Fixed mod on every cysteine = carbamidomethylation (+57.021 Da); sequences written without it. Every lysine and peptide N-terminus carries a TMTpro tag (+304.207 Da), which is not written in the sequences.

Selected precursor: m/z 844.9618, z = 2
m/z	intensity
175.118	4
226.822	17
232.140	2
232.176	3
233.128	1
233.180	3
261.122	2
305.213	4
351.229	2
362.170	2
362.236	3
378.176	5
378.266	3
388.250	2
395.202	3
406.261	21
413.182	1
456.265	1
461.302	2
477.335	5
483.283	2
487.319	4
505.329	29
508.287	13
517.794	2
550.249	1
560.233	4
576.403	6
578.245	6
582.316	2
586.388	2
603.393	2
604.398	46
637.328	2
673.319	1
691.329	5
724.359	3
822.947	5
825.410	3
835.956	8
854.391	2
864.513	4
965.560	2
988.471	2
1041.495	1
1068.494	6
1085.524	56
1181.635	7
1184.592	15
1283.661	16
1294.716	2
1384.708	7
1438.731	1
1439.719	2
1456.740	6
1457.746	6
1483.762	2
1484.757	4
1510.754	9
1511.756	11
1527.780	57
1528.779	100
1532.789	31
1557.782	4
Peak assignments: 175.12 (y1), 232.14 (y2), 395.20 (y3), 508.29 (y4), 637.33 (y5), 724.36 (y6), 825.41 (y7), 988.47 (y8), 1085.52 (y9), 1184.59 (y10), 1283.66 (y11), 406.26 (b1), 505.33 (b2), 604.40 (b3), 864.51 (b5), 965.56 (b6), 1181.64 (b8), 1294.72 (b9), 378.18 (y3-NH3), 1068.49 (y9-NH3), 487.32 (b2-H2O), 586.39 (b3-H2O), 378.27 (a1), 477.34 (a2), 576.40 (a3), 835.96 (prec-H2O 2+), 233.13 (internal PY-CO), 261.12 (internal PY), 362.17 (internal PYT), 578.25 (internal PYTSE), 691.33 (internal PYTSEI), 305.21 (whole tag)
Interpretation: TVVPYTSEIYGR
Est. probability: 99%
Competing matches: none
Formula: C71[13C]7H122N16[15N]2O23
Bond coverage: 11 of 11
Order taken from the database: none

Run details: Enzyme: trypsin. Acquired on Orbitrap Fusion Lumos.